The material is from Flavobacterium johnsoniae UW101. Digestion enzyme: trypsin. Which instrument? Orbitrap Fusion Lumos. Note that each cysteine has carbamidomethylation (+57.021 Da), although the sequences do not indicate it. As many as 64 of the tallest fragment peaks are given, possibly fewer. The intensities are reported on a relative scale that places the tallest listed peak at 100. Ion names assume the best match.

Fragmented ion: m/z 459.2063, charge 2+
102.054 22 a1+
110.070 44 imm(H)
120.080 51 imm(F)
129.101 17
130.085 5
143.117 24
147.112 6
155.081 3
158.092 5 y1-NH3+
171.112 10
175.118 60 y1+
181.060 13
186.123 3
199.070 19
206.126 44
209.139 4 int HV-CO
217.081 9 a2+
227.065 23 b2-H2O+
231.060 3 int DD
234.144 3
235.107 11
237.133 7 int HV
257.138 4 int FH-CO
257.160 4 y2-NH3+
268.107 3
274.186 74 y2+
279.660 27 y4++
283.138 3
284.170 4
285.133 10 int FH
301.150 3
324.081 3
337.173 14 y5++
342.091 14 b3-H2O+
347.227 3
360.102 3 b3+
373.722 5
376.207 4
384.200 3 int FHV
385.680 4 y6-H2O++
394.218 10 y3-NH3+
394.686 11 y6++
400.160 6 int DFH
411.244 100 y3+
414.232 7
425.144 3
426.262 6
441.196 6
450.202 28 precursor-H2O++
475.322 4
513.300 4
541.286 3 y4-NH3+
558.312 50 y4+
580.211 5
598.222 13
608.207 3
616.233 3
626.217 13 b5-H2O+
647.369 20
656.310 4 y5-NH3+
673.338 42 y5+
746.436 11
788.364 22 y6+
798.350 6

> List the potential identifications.
* EDDFHVR - 99%